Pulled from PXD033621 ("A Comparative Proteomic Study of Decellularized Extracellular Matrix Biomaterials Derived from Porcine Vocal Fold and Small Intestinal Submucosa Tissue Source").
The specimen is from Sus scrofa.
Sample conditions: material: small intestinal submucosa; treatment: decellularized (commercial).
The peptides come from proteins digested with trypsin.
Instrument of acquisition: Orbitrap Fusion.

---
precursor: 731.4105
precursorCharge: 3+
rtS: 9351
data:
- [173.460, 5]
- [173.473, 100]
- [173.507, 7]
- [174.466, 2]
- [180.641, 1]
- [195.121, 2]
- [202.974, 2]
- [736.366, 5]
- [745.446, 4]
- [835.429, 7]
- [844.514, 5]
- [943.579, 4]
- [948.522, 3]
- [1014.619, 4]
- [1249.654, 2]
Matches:
  VHAELADVLTEAVVDSVLAIK (high)
Modified residues: none | Precursor error: -0.1 ppm | Bonds covered: 7 of 20 | Residues the ladder does not order: V1-D7, T10-E11, D15-K21
Ions assigned: {"b8": 835.429, "y8": 844.514, "b7": 736.366, "y10": 1014.619, "y9": 943.579, "y7": 745.446, "b9": 948.522, "b12": 1249.654}